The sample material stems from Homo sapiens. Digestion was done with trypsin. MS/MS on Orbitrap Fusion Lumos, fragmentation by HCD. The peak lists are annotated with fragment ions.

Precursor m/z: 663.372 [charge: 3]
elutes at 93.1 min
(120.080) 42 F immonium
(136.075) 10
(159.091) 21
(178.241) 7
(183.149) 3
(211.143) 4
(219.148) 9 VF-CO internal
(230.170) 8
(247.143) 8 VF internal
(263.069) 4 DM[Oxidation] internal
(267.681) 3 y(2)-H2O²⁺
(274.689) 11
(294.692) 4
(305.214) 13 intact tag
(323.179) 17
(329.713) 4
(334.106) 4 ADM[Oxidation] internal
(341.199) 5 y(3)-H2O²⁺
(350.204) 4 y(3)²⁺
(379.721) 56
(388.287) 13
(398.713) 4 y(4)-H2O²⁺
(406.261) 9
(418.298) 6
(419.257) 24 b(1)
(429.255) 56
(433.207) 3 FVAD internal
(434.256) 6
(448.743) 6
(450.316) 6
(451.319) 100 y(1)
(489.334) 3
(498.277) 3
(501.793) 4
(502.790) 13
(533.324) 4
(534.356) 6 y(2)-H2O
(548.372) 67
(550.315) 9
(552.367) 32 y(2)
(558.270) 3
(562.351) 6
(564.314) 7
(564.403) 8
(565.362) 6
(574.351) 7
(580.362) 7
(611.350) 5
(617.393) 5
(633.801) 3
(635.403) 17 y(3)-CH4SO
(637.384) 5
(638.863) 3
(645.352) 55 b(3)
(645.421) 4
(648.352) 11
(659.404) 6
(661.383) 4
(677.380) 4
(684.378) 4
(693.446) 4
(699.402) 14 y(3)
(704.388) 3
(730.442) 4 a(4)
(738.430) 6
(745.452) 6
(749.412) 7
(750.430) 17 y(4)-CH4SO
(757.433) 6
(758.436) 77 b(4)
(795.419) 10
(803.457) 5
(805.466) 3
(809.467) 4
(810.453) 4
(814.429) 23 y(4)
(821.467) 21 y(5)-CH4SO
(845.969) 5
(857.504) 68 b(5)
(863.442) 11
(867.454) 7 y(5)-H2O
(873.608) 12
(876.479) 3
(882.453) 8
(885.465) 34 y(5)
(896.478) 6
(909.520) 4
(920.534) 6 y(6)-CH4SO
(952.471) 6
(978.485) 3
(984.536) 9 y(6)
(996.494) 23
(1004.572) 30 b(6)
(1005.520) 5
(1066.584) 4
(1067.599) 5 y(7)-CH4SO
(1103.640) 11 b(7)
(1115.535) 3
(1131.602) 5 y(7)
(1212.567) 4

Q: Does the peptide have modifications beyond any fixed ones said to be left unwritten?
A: Yes: a TMTpro tag on the N-terminus, oxidation on M10 and a TMTpro tag on K12.

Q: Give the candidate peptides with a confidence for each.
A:
- [TMTpro]-NPEIVFVADM[Oxidation]TK[TMTpro] (0.99)
Probably mixed in: [TMTpro]-SIDGM[Oxidation]QYPIVIK[TMTpro]/3 at m/z 663.38, with 564.403 (y(2)), 677.380 (b(4)), 873.608 (y(5)), 952.471 (b(6)), 1115.535 (b(7))